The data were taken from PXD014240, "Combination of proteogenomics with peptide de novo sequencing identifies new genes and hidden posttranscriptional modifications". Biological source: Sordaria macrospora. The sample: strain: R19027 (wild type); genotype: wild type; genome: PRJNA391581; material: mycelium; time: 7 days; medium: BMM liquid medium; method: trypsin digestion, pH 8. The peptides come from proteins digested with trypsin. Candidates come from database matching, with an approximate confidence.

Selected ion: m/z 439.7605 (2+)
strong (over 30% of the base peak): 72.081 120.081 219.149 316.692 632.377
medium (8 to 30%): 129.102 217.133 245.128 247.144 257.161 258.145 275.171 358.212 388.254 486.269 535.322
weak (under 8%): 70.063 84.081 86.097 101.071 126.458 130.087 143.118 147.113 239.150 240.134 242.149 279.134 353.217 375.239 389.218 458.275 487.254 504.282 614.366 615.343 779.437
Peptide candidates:
  VFPFLQK | very high, 99%
Modified residues: none
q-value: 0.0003
Precursor neutral mass: 877.506 Da
Ion assignments:
72.081,imm. V
84.081,imm. K-NH3
86.097,imm. L/I
101.071,imm. Q
120.081,imm. F
129.102,y1-H2O
130.087,y1-NH3
147.113,y1
217.133,FP-CO internal
219.149,a2
242.149,LQ internal
245.128,FP internal
247.144,b2
257.161,y2-H2O
258.145,y2-NH3
275.171,y2
316.692,y5++
358.212,PFL internal
388.254,y3
389.218,FLQ internal
486.269,PFLQ internal
535.322,y4
615.343,y5-NH3
632.377,y5
779.437,y6